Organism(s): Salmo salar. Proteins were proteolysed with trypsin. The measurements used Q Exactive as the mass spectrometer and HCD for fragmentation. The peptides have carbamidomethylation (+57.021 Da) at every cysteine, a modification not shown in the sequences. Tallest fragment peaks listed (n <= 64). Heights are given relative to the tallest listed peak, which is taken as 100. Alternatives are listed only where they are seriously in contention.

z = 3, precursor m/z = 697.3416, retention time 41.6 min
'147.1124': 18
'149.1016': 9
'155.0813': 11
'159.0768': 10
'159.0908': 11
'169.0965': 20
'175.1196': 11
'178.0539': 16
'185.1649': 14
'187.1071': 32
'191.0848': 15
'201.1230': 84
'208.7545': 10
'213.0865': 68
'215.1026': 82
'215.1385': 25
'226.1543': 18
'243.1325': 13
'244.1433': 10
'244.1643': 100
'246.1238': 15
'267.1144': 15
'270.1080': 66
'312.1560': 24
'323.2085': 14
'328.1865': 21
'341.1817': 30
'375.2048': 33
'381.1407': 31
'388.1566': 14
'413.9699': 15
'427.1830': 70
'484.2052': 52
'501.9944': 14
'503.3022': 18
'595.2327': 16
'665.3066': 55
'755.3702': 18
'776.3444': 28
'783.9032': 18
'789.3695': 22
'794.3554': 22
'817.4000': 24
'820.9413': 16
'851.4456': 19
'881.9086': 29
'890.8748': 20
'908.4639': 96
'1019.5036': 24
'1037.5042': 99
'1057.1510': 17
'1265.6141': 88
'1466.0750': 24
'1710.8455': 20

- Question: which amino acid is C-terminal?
  Lysine, symbol K.

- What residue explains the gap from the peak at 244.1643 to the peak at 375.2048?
  A difference of 131.0405 is observed; it matches methionine (M), residue mass 131.0405.

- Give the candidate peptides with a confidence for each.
  #1 VDIEGPDVDIEGSGGFKMPK: 99%

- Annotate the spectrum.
  y1 = 147.1124 | int(GP) = 155.0813 | a2 = 187.1071 | int(PD) = 213.0865 | b2 = 215.1026 | int(IE-CO) = 215.1385 | y2-H2O = 226.1543 | int(IE) = 243.1325 | y2 = 244.1643 | int(GPD) = 270.1080 | int(PDV) = 312.1560 | b3 = 328.1865 | y3 = 375.2048 | int(PDVD) = 427.1830 | y4 = 503.3022 | y16^2+ = 817.4000 | y8 = 851.4456 | y17^2+ = 881.9086 | y9 = 908.4639 | y10-H2O = 1019.5036 | y10 = 1037.5042 | y12 = 1265.6141